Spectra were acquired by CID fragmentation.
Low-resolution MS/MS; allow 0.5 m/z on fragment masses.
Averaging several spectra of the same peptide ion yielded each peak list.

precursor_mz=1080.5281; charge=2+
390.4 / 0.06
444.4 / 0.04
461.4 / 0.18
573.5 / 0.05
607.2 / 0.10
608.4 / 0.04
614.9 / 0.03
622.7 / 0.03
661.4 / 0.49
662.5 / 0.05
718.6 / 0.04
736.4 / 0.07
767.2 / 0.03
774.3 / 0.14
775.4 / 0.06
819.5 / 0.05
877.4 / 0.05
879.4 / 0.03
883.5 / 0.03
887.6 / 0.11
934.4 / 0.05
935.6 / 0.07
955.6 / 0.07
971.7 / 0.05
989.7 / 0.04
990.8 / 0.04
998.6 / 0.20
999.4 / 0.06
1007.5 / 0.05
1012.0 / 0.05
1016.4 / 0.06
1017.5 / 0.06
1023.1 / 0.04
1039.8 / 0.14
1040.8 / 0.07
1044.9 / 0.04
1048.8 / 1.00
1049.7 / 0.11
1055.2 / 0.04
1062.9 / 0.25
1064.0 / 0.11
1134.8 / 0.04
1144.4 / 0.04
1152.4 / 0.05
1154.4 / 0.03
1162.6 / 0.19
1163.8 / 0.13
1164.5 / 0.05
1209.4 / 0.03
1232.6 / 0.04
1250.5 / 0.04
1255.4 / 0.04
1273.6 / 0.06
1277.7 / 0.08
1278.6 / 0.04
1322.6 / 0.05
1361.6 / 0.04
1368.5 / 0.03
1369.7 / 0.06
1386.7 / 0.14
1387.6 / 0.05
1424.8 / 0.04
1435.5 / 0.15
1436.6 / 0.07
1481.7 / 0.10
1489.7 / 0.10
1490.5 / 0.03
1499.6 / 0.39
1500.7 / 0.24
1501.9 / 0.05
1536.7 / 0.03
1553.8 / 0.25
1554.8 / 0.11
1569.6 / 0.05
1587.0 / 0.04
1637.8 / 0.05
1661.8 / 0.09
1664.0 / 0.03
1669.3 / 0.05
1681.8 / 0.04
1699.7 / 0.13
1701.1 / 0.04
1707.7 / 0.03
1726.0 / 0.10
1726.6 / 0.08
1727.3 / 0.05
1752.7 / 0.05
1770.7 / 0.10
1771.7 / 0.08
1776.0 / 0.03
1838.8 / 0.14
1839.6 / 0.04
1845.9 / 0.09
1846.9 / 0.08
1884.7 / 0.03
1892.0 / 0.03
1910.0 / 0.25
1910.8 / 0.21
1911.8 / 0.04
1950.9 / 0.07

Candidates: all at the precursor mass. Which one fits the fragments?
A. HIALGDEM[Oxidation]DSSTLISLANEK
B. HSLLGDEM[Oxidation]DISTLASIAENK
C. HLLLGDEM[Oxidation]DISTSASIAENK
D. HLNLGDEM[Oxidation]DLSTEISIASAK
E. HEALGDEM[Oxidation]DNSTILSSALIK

A
Number of matched b and y ions: 26 for A, 10 for B, 13 for C, 7 for D and 5 for E.

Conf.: firm
Fragment ions: 390.4 = y3; 461.4 = y4; 661.4 = y6; 774.3 = y7; 887.6 = y8; 1162.6 = y11; 1277.7 = y12; 1424.8 = y13; 1553.8 = y14; 1726.0 = y16; 1838.8 = y17; 1910.0 = y18; 955.6 = y18++; 607.2 = b6; 736.4 = b7; 883.5 = b8; 998.6 = b9; 1273.6 = b12; 1386.7 = b13; 1499.6 = b14; 1699.7 = b16; 1770.7 = b17; 1536.7 = y14-NH3; 1892.0 = y18-H2O; 718.6 = b7-H2O; 1154.4 = b11-H2O; 1481.7 = b14-H2O; 1681.8 = b16-H2O; 662.5 = y6 isotope; 775.4 = y7 isotope; 999.4 = b9 isotope; 1278.6 = y12 isotope; 1387.6 = b13 isotope; 1500.7 = b14 isotope; 1554.8 = y14 isotope; 1771.7 = b17 isotope; 1910.8 = y18 isotope